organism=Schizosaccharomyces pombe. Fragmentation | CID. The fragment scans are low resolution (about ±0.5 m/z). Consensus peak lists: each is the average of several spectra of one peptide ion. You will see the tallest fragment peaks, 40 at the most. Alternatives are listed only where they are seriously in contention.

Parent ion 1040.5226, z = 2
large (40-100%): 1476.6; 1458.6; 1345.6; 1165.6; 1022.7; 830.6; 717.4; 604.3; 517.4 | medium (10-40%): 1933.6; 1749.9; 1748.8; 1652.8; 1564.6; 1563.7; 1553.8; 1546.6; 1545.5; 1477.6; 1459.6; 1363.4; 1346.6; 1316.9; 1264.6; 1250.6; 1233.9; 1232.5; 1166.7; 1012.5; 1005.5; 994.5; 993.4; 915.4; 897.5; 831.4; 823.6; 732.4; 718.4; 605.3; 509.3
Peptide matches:
1. GTVAVVC[+57.0215]EVDGYLLSGQGQK, probability 0.99
Modified residues: carbamidomethylation on C7
Molecular formula: C89H146N24O31S
Share of listed intensity explained: 84%
Backbone bonds with an ion: 10 of 19
Protein match: Protein cft1 (cft1, O74733)
Organism: Schizosaccharomyces pombe
Order taken from the database: G1-V5, C7-E8, D10-G11, G16-Q17, G18-K20
Peak annotations:
- y5, 517.4
- y6 +S, 604.3
- y7 +L, 717.4
- y8 +L, 830.6
- y9 +Y, 993.4
- y11 +DG, 1165.6
- y12 +V, 1264.6
- y14 +C[+57.0215]E, 1553.8
- y15 +V, 1652.8
- b9, 915.4
- b12 +DGY, 1250.6
- b13 +L, 1363.4
- b14 +L, 1476.6
- b15 +S, 1563.7
- b17 +GQ, 1748.8
- b6-H2O, 509.3
- b9-H2O, 897.5
- b12-H2O, 1232.5
- b13-H2O, 1345.6
- b14-H2O, 1458.6
- b10-H2O or y19++, 1012.5
- y6 iso1, 605.3
- y7 iso1, 718.4
- y8 iso1, 831.4
- y9 iso1, 994.5
- y11 iso1, 1166.7
- b13-H2O iso1, 1346.6
- b14-H2O iso1, 1459.6
- b14 iso1, 1477.6
- b15 iso1, 1564.6
- b17 iso1, 1749.9